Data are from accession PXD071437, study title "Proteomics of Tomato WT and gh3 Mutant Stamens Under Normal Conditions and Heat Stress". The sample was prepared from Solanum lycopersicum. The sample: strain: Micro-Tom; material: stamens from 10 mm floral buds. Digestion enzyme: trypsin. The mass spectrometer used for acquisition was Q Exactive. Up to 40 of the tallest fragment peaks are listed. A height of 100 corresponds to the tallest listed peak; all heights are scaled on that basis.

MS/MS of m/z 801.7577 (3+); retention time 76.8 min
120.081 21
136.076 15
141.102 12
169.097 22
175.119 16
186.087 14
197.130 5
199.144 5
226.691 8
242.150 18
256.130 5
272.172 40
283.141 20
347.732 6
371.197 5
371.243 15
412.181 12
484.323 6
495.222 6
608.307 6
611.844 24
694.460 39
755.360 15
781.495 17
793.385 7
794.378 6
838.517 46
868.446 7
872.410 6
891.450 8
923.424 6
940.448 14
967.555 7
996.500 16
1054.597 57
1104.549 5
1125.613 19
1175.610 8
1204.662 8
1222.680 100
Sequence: ANPGQETIELQPASEGSPLLVPR
How sure: confident, 99%
Modifications: none
Precursor mass error: +3.0 ppm
Organism: Solanum lycopersicum
Measured neutral mass: 2402.251 Da
Cleavage: one end was not made by the enzyme
Order taken from the database: A1-N2, G4-E9, L10-Q11, P18-L19
Marked peaks: {"internal PA-CO": 141.10, "internal PA": 169.10, "y1": 175.12, "b2": 186.09, "internal VP": 197.13, "internal LQ": 242.15, "internal PAS": 256.13, "y2": 272.17, "b3": 283.14, "y6(2+)": 347.73, "y3": 371.24, "internal PGQE": 412.18, "y4": 484.32, "y12(2+)": 611.84, "y6": 694.46, "y7": 781.50, "b8-H2O": 793.39, "b8-NH3": 794.38, "y8": 838.52, "b9-NH3": 923.42, "b9": 940.45, "y9": 967.56, "y10": 1054.60, "y11": 1125.61, "y12-H2O": 1204.66, "y12": 1222.68}